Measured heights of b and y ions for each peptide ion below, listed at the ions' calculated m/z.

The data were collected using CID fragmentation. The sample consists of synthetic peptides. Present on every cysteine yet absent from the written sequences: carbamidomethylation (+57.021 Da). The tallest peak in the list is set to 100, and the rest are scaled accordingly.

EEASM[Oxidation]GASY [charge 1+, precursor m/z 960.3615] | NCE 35
```text
330.130; 9 <b3>
397.172; 3 <y4>
417.162; 9 <b4>
544.207; 41 <y5>
564.197; 19 <b5>
621.218; 12 <b6>
631.239; 59 <y6>
692.256; 100 <b7>
702.276; 52 <y7>
779.288; 71 <b8>
```

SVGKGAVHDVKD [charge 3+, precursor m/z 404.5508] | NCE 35
```text
134.045; 3 <y1>
186.616; 4 <b4²⁺>
187.108; 13 <b2>
262.140; 3 <y2>
307.151; 15 <y5²⁺>
356.685; 2 <y6²⁺>
361.208; 17 <y3>
368.709; 10 <b8²⁺>
392.203; 4 <y7²⁺>
420.714; 7 <y8²⁺>
426.222; 24 <b9²⁺>
476.235; 20 <y4>
484.762; 3 <y9²⁺>
500.283; 1 <b6>
513.272; 100 <y10²⁺>
539.804; 12 <b11²⁺>
562.807; 2 <y11²⁺>
599.351; 7 <b7>
613.294; 5 <y5>
840.421; 3 <y8>
```

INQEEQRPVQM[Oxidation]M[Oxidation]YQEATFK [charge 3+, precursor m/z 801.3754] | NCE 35
```text
228.134; 2 <b2>
294.181; 3 <y2>
356.193; 7 <b3>
395.229; 5 <y3>
449.723; 1 <b7²⁺>
466.266; 6 <y4>
485.235; 7 <b4>
498.249; 2 <b8²⁺>
517.237; 1 <y8²⁺>
547.783; 2 <b9²⁺>
590.754; 9 <y9²⁺>
595.309; 8 <y5>
611.812; 5 <b10²⁺>
614.278; 7 <b5>
654.784; 12 <y10²⁺>
685.330; 7 <b11²⁺>
704.318; 3 <y11²⁺>
723.367; 9 <y6>
742.337; 9 <b6>
752.844; 41 <y12²⁺>
758.848; 10 <b12²⁺>
830.895; 57 <y13²⁺>
840.379; 5 <b13²⁺>
886.430; 26 <y7>
894.924; 50 <y14²⁺>
898.438; 22 <b7>
904.409; 4 <b14²⁺>
959.445; 81 <y15²⁺>
968.930; 5 <b15²⁺>
995.490; 2 <b8>
1004.449; 5 <b16²⁺>
1023.967; 100 <y16²⁺>
1033.466; 7 <y8>
1054.972; 4 <b17²⁺>
1087.996; 81 <y17²⁺>
1094.559; 11 <b9>
1128.507; 5 <b18²⁺>
1145.017; 15 <y18²⁺>
1180.501; 8 <y9>
1222.617; 3 <b10>
1308.560; 3 <y10>
1504.681; 2 <y12>
```

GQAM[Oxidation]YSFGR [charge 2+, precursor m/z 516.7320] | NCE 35
```text
175.119; 2 <y1>
186.087; 24 <b2>
232.140; 12 <y2>
257.124; 12 <b3>
379.209; 18 <y3>
388.673; 2 <y6²⁺>
404.160; 16 <b4>
424.192; 36 <y7²⁺>
466.241; 34 <y4>
488.221; 6 <y8²⁺>
567.223; 14 <b5>
629.304; 45 <y5>
654.255; 8 <b6>
776.340; 37 <y6>
801.324; 8 <b7>
847.377; 100 <y7>
858.345; 2 <b8>
```